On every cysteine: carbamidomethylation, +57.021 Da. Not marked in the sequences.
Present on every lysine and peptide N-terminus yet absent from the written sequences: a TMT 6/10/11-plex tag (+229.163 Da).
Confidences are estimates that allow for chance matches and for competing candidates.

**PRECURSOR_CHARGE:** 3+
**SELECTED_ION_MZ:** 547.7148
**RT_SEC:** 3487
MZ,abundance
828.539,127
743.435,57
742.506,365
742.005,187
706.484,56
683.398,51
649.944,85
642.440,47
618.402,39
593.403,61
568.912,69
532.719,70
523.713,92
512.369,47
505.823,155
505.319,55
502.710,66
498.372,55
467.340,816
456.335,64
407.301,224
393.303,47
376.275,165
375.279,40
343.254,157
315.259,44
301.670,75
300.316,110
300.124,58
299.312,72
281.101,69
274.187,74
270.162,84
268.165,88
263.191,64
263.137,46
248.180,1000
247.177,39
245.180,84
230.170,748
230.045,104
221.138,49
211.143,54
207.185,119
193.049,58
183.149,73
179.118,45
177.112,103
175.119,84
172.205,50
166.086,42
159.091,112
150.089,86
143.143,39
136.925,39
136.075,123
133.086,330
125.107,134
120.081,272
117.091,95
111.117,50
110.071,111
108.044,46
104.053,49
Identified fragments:
y1: 376.28
y2: 505.32
y3: 618.40
y5: 828.54
y6++: 593.40
y7++: 649.94
b1: 343.25
b2: 456.34
b3++: 407.30
b5++: 512.37
b6++: 568.91
a1: 315.26
whole tag: 230.17
Leading candidate: IIKPILEK (90%)
PTMs: only the fixed ones
Protein: Iron-sulfur cluster carrier protein (DQK91_17290, A0A6P1ZEL3)
Protein's organism: Oceanidesulfovibrio marinus
Measured neutral mass: 1640.123 Da

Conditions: organism=Oceanidesulfovibrio marinus. Proteolysis: trypsin. Tandem mass spectra were obtained on Q Exactive Plus by means of HCD fragmentation.